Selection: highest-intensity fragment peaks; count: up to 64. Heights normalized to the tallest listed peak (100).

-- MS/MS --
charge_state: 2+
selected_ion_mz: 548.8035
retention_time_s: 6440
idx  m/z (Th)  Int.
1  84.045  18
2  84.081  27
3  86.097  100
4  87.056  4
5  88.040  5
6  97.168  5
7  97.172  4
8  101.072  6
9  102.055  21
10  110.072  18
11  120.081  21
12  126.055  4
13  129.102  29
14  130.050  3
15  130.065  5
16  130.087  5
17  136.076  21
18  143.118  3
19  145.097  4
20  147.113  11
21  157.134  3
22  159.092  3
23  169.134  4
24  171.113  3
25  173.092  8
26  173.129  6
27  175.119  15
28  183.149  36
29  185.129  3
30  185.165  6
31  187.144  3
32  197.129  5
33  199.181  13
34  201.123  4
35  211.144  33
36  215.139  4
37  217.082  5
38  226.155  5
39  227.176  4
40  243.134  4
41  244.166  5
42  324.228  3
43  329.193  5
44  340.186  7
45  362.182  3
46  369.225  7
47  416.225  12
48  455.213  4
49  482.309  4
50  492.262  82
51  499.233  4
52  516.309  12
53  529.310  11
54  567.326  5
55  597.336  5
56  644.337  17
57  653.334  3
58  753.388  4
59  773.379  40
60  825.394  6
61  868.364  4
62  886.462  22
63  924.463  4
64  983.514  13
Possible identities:
1) IPIEDLSPGR [near certain]
Modified residues: none
Molecular formula: C48H81N13O16
Calculated mass: 1095.5924 Da
Precursor error: +0.0 ppm
Observed mass: 1095.592 Da
Stretches of unproven order: P8-G9
Marked peaks: y1 175.119, y3 329.193, y4 416.225, y5 529.310, y6 644.337, y7 773.379, y8 886.462, y9 983.514, y9^2 492.262, b2 211.144, b3 324.228, a2 183.149, internal LS-CO 173.129, internal LS 201.123, internal IE-CO 215.139, internal IE 243.134, internal PIE 340.186, internal PIED 455.213, immonium E-H2O 84.045, immonium L/I 86.097, immonium D 88.040, immonium E 102.055

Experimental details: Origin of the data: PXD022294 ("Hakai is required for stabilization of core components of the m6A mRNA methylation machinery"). The biological material was derived from Drosophila melanogaster. Experimental condition: strain: S2R+; material: cells; genotype: control knockdown (lacZ dsRNA). Proteins were cut into peptides with trypsin. How were the spectra acquired? On Q Exactive Plus, using HCD.